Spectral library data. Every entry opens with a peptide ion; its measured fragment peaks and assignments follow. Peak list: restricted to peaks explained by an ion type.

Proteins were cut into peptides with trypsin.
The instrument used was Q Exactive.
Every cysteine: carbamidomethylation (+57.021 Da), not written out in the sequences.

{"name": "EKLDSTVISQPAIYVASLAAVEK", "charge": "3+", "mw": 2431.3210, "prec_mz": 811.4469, "mass_to_charge": [169.097, 171.113, 173.129, 201.124, 216.097, 229.118, 235.145, 240.135, 242.150, 249.160, 258.145, 263.139, 276.156, 277.155, 282.181, 311.172, 329.182, 343.200, 375.224, 445.245, 446.261, 486.256, 517.297, 630.380, 656.323, 717.416, 755.400, 773.406, 788.453, 868.478, 886.491, 887.517, 955.513, 1050.584, 1083.573, 1101.583, 1163.669, 1269.671, 1331.753, 1332.764], "int": [0.56, 0.05, 0.12, 0.12, 0.26, 0.06, 0.24, 0.19, 0.11, 0.16, 0.17, 0.12, 0.15, 0.15, 0.32, 0.09, 0.05, 0.14, 0.11, 0.12, 0.34, 0.10, 0.33, 0.16, 0.09, 0.51, 0.17, 0.38, 1.00, 0.11, 0.24, 0.70, 0.11, 0.89, 0.12, 0.29, 0.28, 0.16, 0.30, 0.34], "annotation": ["int. PA", "int. VA", "int. TV-CO", "int. TV", "int. SQ", "int. LD", "int. YV-CO", "b2-H2O", "int. AAV", "int. IY-CO", "b2", "int. YV", "y2", "int. IY", "int. PAI", "int. ISQ-H2O", "int. ISQ", "int. ASLA", "y3", "int. PAIY", "y4", "b4", "y5", "y6", "b6-H2O", "y7", "b7-H2O", "b7", "y8", "b8-H2O", "b8", "y9", "b9-H2O", "y10", "b10-H2O", "b10", "y11", "b12", "y13", "y13 13C"]}
Estimated probability: 0.99

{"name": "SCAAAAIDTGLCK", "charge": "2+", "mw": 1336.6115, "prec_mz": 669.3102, "mass_to_charge": [199.071, 214.120, 217.082, 220.076, 232.075, 248.070, 285.156, 289.133, 290.116, 301.095, 303.112, 307.143, 319.107, 362.148, 372.135, 390.145, 420.227, 433.190, 443.170, 461.181, 477.249, 514.205, 532.220, 578.297, 806.406, 861.384, 877.446, 948.483, 1019.517, 1090.553], "int": [0.06, 0.19, 0.05, 0.21, 0.13, 0.92, 0.11, 0.06, 0.06, 0.06, 0.19, 0.58, 1.00, 0.05, 0.11, 0.31, 0.16, 0.06, 0.13, 0.12, 0.37, 0.06, 0.10, 0.56, 0.52, 0.13, 0.73, 0.76, 0.53, 0.67], "annotation": ["int. DT-H2O", "int. AAA", "int. DT", "a2", "int. CA", "b2", "int. AAAA", "y2-H2O", "y2-NH3", "b3-H2O", "int. CAA", "y2", "b3", "a4", "b4-H2O", "b4", "y3", "a5", "b5-H2O", "b5", "y4", "b6-H2O", "b6", "y5", "y7", "b9", "y8", "y9", "y10", "y11"]}
Estimated probability: 0.99

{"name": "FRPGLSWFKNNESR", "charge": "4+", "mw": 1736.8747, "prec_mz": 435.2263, "mass_to_charge": [155.082, 158.093, 159.092, 175.119, 201.123, 229.094, 245.128, 246.124, 262.152, 268.166, 274.119, 276.172, 286.171, 287.151, 304.177, 311.183, 373.186, 374.192, 391.195, 430.257, 439.212, 447.727, 458.252, 462.253, 505.238, 540.767, 543.342, 571.336, 602.254, 619.280, 630.370, 640.363, 658.368, 729.363, 730.345, 747.376, 877.418, 894.443], "int": [0.11, 0.05, 0.76, 0.32, 0.07, 0.06, 0.10, 0.47, 0.62, 0.03, 0.32, 0.15, 0.06, 0.83, 0.36, 0.06, 0.07, 0.17, 0.11, 0.14, 0.08, 0.26, 0.87, 0.03, 0.23, 0.07, 0.56, 0.52, 0.20, 1.00, 0.13, 0.12, 0.21, 0.03, 0.09, 0.49, 0.03, 0.32], "annotation": ["int. PG", "y1-NH3", "immonium W", "y1", "int. LS", "int. NN", "y2-NH3", "int. SW-CO", "y2", "int. PGL", "int. SW", "int. FK", "b5^2", "b2-NH3", "b2", "int. RPG", "y3-H2O", "y6^2", "y3", "a4", "y7-NH3^2", "y7^2", "b4", "int. WFK", "y4", "y8^2", "a5", "b5", "y5-NH3", "y5", "a6", "b6-H2O", "b6", "y6-H2O", "y6-NH3", "y6", "y7-NH3", "y7"]}
Estimated probability: 0.99